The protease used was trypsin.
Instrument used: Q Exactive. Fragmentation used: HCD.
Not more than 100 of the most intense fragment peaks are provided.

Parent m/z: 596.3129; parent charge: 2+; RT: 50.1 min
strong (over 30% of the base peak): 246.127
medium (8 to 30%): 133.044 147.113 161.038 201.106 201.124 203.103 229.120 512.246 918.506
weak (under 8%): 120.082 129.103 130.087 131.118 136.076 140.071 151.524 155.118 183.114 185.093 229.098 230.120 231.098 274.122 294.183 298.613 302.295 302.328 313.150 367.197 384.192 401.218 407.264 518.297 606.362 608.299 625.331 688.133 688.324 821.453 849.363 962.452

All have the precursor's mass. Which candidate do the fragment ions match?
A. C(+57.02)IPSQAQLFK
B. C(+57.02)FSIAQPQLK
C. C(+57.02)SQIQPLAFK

Which one? A, C(+57.02)IPSQAQLFK. Counting the matched b and y ions gives 7 for A, 1 for B and 2 for C.

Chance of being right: 99%
What each peak is:
246.13,a2
918.51,y8
133.04,a1
512.25,int. PSQAQ
147.11,y1
313.15,int. PSQ
120.08,imm F
821.45,y7
129.10,y1-H2O
606.36,y5
625.33,int. PSQAQL
274.12,b2
130.09,y1-NH3
294.18,y2
407.26,y3
185.09,int. PS
518.30,y4-NH3